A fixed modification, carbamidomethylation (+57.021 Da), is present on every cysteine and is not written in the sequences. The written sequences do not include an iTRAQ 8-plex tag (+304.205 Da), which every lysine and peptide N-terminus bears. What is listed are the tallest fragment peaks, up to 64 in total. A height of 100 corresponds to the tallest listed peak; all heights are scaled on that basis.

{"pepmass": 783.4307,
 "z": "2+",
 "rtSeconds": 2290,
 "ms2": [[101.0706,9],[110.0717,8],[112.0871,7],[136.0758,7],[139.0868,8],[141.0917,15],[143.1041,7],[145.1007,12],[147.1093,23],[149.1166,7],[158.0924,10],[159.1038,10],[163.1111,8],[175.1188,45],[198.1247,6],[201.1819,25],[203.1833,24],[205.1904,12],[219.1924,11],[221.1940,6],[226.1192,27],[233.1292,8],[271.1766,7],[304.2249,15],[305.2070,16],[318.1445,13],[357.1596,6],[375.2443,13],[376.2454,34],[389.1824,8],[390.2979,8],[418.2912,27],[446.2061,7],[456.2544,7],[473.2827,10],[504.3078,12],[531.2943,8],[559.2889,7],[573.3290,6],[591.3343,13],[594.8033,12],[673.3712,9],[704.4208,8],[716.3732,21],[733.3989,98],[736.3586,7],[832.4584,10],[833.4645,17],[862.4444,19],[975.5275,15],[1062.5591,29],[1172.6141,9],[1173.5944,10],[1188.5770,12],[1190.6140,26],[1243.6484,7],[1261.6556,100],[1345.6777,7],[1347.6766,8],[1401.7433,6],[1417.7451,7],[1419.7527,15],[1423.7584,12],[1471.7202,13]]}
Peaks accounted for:
175.1188 y1
473.2827 y5
733.3989 y7
862.4444 y8
975.5275 y9
1062.5591 y10
1190.6140 y11
376.2454 b1
504.3078 b2
591.3343 b3
704.4208 b4
833.4645 b5
158.0924 y1-NH3
271.1766 y2-NH3
456.2544 y5-NH3
716.3732 y7-NH3
1172.6141 y11-H2O
1173.5944 y11-NH3
573.3290 b3-H2O
318.1445 PYG internal
389.1824 PYGA internal
446.2061 PYGAG internal
559.2889 PYGAGL internal
101.0706 imm Q
112.0871 imm R-NH3
136.0758 imm Y
Candidates, best first:
1. AQSLEPYGAGLR [99%]
Chemical formula: C62[13C]7H112N19[15N]O21
Theoretical neutral mass: 1564.8516 Da
Precursor error: -3.0 ppm
Intensity explained: 46%
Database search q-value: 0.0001
Measured neutral mass: 1564.847 Da
Residues the ladder does not order: P6-Y7, G8-L11

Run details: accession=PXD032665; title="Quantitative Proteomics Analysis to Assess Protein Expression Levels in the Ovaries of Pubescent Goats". The sample derives from Capra hircus. Recorded for this sample: strain: Anhui white goat; material: ovary; itraq mix: prepubertal and pubertal ovaries. Digest: trypsin. Instrument: Q Exactive HF.